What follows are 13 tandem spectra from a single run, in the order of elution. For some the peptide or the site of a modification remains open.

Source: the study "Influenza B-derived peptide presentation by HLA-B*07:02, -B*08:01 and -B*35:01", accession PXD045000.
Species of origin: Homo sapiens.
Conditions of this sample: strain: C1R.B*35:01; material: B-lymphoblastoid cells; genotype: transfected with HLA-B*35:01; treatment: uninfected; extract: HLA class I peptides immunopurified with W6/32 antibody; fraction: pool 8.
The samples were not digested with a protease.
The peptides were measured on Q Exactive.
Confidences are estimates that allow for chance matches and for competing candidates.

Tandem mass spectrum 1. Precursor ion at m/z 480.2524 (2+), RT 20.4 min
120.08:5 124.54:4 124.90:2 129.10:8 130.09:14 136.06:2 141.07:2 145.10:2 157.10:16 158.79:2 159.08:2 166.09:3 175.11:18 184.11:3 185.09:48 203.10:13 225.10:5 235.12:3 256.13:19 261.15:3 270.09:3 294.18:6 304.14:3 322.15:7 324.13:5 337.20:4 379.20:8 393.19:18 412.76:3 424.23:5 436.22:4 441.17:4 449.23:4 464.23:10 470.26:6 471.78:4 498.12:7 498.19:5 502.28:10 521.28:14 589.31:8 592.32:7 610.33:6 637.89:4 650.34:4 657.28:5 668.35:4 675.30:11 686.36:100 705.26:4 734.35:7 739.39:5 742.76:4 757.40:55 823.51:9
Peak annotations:
120.08,immonium F
166.09,y1+
175.11,a2+
185.09,b2-H2O+
203.10,b2+
225.10,internal SH
256.13,b3-H2O+
294.18,y2+
304.14,internal PSH-H2O
322.15,internal PSH
337.20,internal HAK
379.20,y7++
393.19,internal APSH
424.23,internal SHAK
502.28,y4+
521.28,internal PSHAK
589.31,y5+
668.35,y6-H2O+
686.36,y6+
739.39,y7-H2O+
757.40,y7+
Matches:
- TTAPSHAKF [98%]
Bonds covered: 6 of 8
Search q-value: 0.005
From protein: Serine/threonine-protein phosphatase 1 regulatory subunit 10 (PPP1R10, Q96QC0)
Position in protein: 200-208
Taxon: Homo sapiens
Measured neutral mass: 958.490 Da

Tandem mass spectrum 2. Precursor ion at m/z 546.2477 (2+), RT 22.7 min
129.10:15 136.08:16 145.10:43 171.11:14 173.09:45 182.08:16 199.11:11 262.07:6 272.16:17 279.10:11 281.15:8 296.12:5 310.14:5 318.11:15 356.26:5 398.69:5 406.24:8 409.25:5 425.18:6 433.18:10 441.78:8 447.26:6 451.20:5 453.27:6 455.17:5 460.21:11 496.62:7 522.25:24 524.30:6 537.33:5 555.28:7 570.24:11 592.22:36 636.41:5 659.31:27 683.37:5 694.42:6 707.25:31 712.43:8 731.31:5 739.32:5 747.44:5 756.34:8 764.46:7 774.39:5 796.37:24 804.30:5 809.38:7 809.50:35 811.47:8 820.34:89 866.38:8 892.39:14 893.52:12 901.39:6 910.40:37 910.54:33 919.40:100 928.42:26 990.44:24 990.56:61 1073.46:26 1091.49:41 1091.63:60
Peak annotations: no assignments
Matches: none found
Measured neutral mass: 1090.481 Da
A peptide near this m/z would explain some peaks: TPEQVKKVY/2 at m/z 546.31, with y1+ 182.08, b2+ 199.11, y2+ 281.15, y3+ 409.25, b5+ 555.28, y5+ 636.41, b6+ 683.37, y6+ 764.46, b7+ 811.47, b8+ 910.54, y8+ 990.56

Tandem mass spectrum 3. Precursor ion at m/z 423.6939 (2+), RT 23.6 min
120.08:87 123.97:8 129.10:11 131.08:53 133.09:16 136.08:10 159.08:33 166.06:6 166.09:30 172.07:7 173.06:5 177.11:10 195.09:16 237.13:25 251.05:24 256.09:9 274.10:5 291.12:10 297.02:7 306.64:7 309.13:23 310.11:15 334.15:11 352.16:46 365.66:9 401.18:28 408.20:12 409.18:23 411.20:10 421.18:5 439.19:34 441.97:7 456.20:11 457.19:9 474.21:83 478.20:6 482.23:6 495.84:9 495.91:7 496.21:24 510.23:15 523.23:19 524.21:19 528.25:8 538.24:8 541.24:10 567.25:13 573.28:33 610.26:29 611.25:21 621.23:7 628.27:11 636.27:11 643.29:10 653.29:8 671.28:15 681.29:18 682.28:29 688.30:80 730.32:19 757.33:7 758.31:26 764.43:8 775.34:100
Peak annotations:
131.08,a2+
159.08,b2+
166.09,y1+
172.07,internal GN
195.09,internal HG
237.13,internal VH
256.09,b3-H2O+
274.10,b3+
309.13,internal HGN
352.16,internal DVH
408.20,internal VHGN
409.18,internal DVHG
439.19,internal SDVH
456.20,y4-H2O+
457.19,y4-NH3+
474.21,y4+
510.23,b5+
567.25,b6+
573.28,y5+
671.28,y6-NH3+
681.29,b7+
688.30,y6+
757.33,y7-H2O+
758.31,y7-NH3+
775.34,y7+
Matches:
- ASDVHGNF [99%]
Bonds covered: 7 of 7
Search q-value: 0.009
From protein: Sorting nexin-17 (SNX17, Q15036)
Position in protein: 453-460
Taxon: Homo sapiens
Measured neutral mass: 845.373 Da

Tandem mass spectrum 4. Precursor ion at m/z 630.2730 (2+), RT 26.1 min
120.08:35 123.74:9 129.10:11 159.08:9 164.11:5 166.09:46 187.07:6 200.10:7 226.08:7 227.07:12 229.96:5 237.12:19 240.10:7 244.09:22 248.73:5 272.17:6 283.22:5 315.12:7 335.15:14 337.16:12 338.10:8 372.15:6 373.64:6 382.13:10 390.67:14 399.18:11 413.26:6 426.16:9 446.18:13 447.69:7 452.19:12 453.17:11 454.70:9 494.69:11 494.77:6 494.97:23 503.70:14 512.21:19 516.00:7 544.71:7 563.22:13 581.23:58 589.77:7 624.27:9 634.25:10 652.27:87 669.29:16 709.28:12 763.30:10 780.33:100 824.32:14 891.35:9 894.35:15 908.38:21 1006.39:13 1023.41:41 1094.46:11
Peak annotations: no assignments
Matches: none found
Measured neutral mass: 1258.531 Da

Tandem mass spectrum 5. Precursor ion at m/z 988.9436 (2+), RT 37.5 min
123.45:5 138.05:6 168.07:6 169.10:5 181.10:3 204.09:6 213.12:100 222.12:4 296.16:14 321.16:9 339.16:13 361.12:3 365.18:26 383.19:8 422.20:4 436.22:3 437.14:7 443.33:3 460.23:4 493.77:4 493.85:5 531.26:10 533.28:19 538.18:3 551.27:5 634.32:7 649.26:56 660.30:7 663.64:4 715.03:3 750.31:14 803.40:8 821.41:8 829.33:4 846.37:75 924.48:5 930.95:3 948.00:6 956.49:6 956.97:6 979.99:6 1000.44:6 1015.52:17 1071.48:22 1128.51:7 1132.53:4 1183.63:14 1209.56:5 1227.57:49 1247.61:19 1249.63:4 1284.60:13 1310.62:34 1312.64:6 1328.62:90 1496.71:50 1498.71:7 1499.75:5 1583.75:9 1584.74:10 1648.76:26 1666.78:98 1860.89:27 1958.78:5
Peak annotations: no assignments
Matches: not identified
Measured neutral mass: 1975.873 Da

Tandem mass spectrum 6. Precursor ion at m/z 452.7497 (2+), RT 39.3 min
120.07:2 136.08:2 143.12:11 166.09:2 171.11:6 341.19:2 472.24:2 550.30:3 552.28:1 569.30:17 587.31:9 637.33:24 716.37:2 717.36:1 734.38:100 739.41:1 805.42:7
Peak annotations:
143.12,a2+
166.09,y1+
171.11,b2+
341.19,internal PSR
550.30,y4+
569.30,internal PSRLD
637.33,y5+
716.37,y6-H2O+
734.38,y6+
739.41,b7+
805.42,y7+
Matches:
- VAPSRLDF [95%]
Bonds covered: 5 of 7
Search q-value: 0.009
Measured neutral mass: 903.485 Da

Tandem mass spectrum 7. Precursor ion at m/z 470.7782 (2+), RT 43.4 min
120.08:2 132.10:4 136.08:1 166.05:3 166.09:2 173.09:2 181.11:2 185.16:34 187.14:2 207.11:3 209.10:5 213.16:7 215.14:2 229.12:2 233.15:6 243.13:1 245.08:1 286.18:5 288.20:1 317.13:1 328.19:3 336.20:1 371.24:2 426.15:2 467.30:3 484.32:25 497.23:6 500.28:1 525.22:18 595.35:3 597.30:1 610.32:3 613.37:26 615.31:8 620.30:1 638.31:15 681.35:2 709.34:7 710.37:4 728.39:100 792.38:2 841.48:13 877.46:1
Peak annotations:
132.10,y1+
185.16,a2+
213.16,b2+
229.12,internal ID
245.08,internal DE
288.20,y2+
328.19,b3+
467.30,y4-NH3+
484.32,y4+
595.35,y5-H2O+
613.37,y5+
728.39,y6+
841.48,y7+
Matches:
- VIDEPVRL [95%]
Bonds covered: 6 of 7
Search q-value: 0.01
From protein: Proliferation marker protein Ki-67 (MKI67, P46013)
Position in protein: 75-82
Taxon: Homo sapiens
Measured neutral mass: 939.542 Da

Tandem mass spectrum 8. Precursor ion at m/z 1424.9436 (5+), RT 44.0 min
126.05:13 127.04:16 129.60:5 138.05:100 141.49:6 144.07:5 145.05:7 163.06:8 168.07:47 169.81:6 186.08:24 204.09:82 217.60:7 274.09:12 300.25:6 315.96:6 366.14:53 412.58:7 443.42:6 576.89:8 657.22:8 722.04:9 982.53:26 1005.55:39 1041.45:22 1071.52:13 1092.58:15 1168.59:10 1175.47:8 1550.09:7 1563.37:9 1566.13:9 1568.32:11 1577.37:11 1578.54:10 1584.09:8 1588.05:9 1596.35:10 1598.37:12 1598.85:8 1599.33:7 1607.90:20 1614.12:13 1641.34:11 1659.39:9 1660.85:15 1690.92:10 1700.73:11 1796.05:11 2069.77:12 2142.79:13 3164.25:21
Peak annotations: no assignments
Matches: no confident match
Measured neutral mass: 7119.682 Da

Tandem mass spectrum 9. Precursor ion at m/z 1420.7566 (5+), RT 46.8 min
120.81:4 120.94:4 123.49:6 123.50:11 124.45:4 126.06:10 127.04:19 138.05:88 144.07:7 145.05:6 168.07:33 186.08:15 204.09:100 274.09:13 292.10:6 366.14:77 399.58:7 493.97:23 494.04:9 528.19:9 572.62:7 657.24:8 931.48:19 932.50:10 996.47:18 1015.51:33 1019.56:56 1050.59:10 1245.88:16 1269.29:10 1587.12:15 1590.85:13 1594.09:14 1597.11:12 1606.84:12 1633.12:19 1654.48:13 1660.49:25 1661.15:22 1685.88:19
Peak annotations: no assignments
Matches: not identified
Measured neutral mass: 7098.747 Da

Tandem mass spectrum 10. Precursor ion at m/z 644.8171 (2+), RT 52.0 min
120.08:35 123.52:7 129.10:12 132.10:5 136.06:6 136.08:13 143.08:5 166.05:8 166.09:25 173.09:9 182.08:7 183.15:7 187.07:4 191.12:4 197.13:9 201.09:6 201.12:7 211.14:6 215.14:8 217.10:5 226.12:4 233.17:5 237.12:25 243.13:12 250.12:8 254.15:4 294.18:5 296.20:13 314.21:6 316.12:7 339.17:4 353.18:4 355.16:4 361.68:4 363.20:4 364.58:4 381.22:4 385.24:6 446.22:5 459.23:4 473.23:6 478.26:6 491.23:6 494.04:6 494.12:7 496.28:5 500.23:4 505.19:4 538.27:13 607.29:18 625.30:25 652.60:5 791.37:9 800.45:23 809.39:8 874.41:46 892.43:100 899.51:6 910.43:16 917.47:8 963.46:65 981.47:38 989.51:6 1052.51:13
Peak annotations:
120.08,immonium F
143.08,internal AA
166.09,y1+
173.09,internal TA
197.13,internal PV
217.10,a2+
237.12,y2+
294.18,internal PPV
381.22,internal PPVS
538.27,b5+
607.29,b6-H2O+
625.30,b6+
791.37,b8-H2O+
809.39,b8+
892.43,b9-H2O+
910.43,b9+
963.46,b10-H2O+
981.47,b10+
1052.51,b11+
Matches:
- M[Oxidation]PPPVSPSTAAAF [95%]
Bonds covered: 7 of 12
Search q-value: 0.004
From protein: Protein PRRC1 (PRRC1, Q96M27)
Position in protein: 90-102
Taxon: Homo sapiens
Measured neutral mass: 1287.620 Da

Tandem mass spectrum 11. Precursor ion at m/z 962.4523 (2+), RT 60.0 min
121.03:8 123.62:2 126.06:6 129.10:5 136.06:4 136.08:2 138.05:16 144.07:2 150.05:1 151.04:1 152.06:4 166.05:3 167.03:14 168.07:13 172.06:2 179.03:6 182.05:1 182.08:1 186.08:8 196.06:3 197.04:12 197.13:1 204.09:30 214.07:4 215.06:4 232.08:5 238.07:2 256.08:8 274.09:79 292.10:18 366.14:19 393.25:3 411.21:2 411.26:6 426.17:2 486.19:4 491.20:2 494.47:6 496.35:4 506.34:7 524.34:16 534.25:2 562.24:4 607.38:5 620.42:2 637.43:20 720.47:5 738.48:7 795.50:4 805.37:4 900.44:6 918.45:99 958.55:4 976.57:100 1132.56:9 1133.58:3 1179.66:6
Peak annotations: no assignments
Matches: unidentified
Measured neutral mass: 1922.890 Da

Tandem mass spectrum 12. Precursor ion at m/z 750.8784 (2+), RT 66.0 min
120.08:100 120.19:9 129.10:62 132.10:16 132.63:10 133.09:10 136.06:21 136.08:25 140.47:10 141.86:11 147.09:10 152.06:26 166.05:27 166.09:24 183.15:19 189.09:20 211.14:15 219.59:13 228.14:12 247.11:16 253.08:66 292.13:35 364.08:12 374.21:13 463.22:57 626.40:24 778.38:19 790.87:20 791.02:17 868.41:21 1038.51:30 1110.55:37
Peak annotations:
120.08,immonium F
166.05,y1+
183.15,internal LP-CO
189.09,y2-CH4SO+
211.14,internal LP
253.08,y2+
292.13,b3+
463.22,y4+
868.41,b8+
1038.51,b10+
1110.55,y10+
Matches:
- SGFVDFSKGLPISM[Oxidation] [90%]
Bonds covered: 6 of 13
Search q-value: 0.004
From protein: Ankyrin repeat and KH domain-containing protein 1 (ANKHD1, Q8IWZ3)
Position in protein: 2461-2474
Taxon: Homo sapiens
Measured neutral mass: 1499.742 Da

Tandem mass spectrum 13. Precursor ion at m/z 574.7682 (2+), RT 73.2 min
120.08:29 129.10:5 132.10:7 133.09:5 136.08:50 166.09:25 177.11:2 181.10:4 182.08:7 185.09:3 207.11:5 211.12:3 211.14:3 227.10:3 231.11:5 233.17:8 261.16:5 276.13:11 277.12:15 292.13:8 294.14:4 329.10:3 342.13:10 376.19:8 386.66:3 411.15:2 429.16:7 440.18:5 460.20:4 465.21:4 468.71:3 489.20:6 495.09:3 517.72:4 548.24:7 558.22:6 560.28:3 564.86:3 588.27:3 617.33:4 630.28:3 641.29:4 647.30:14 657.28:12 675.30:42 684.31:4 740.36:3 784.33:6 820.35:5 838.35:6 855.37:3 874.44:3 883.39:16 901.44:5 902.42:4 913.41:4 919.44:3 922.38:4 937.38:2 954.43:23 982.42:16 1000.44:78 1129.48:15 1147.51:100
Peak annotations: no assignments
Matches: no confident match
Measured neutral mass: 1147.522 Da